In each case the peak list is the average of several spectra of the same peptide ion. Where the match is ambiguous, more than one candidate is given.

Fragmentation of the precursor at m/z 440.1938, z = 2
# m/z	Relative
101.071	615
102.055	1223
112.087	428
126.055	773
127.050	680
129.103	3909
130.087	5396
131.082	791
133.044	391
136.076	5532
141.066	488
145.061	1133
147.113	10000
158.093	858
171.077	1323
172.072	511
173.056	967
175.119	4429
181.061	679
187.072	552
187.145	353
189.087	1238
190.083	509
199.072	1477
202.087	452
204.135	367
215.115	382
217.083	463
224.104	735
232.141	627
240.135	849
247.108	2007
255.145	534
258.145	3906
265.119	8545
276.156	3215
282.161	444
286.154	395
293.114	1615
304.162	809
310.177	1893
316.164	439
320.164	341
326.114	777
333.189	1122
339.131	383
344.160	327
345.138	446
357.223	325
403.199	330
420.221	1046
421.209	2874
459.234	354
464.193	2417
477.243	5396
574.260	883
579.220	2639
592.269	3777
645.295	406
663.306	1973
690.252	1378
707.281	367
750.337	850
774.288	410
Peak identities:
102.055 → a1+
112.087 → imm R-NH3
158.093 → y1-NH3+
175.119 → y1+
189.087 → a2+
199.072 → b2-H2O+
215.115 → y2-NH3+
217.083 → b2+
232.141 → y2+
316.164 → y3-NH3+
333.189 → y3+
403.199 → y4-NH3+
420.221 → y4+
459.234 → y5-H2O+
477.243 → y5+
574.260 → y6-H2O+
592.269 → y6+
645.295 → y7-H2O+
663.306 → y7+
750.337 → y8+
Rank 1: ESADGSTGR
Confidence: confident, 99%
Modifications: none | Calculated monoisotopic mass: 878.3730 Da | Source protein: Fe(3+) dicitrate transport protein FecA (fecA, P13036) | Protein positions: 702-710 | Taxon: Escherichia coli

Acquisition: Source organism: Escherichia coli. The data were collected using HCD fragmentation.